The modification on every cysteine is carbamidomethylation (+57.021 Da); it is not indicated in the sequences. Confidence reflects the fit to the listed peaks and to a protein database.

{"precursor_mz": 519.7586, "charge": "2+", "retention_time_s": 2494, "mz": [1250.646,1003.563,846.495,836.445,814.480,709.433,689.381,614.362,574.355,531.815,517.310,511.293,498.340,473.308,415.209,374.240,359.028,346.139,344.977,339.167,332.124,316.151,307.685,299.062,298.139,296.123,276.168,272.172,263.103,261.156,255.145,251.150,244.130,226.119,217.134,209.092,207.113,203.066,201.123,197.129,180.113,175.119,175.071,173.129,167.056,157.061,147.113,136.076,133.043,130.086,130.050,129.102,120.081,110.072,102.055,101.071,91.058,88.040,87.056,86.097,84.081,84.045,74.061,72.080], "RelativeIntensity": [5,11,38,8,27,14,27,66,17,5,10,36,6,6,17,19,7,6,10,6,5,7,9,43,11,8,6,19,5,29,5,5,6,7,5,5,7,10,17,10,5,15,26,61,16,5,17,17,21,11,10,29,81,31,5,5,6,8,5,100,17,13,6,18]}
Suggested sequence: DSFDTVINK
How sure: almost certain, 99%
Calculated monoisotopic mass: 1037.5029 Da; Error: -0.3 ppm; Backbone bonds with an ion: 7 of 8; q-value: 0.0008; Source protein: Penicillin-binding protein 2 (mrdA, A0A0B7GRU3); Measured neutral mass: 1037.503 Da; Stretches of unproven order: D1-S2
Assignments:
ion	m/z
y1	147.11
y2	261.16
y3	374.24
y4	473.31
y5	574.36
y6	689.38
y7	836.45
b2	203.07
y1-H2O	129.10
y1-NH3	130.09
y2-NH3	244.13
b3-H2O	332.12
a1	88.04
a2	175.07
internal-DTV-H2O	298.14
internal-DTV	316.15
imm V	72.08
imm T	74.06
imm K-NH3	84.08
imm L/I	86.10
imm N	87.06
imm F	120.08

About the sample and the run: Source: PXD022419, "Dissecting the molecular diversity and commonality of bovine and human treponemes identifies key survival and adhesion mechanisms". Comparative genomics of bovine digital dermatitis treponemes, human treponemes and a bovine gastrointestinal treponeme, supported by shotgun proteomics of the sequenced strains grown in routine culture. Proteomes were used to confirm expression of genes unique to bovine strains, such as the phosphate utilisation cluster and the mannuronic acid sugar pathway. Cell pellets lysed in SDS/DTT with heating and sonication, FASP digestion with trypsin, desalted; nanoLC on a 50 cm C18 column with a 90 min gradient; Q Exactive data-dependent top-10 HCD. The protein sample was treated with trypsin for digestion. The data come from Q Exactive.